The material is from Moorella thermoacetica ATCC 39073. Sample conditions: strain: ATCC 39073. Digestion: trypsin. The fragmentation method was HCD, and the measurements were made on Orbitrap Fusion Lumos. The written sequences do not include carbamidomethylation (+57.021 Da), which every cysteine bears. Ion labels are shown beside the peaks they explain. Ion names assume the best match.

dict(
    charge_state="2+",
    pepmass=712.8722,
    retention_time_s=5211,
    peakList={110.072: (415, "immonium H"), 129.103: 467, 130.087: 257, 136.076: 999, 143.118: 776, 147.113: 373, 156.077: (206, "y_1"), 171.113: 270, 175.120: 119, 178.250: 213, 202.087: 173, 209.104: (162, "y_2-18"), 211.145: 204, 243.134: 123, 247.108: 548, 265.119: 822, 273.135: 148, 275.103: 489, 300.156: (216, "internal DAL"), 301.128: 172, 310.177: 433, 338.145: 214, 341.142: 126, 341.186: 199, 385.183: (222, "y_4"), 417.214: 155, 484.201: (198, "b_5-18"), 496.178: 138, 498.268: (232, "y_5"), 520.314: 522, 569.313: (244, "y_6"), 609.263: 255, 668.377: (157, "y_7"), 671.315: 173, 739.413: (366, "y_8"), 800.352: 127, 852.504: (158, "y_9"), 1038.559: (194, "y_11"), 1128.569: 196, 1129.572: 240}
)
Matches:
1. ETGVDALAVAIGTAH - 99%
PTMs: none
Formula: C61H101N17O22
Precursor error: -0.6 ppm
Share of listed intensity explained: 24%
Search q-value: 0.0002
Neutral mass: 1423.730 Da
Termini: one end was not made by the enzyme
Order not shown by the fragments: E1-V4, D5-A6, G12-A14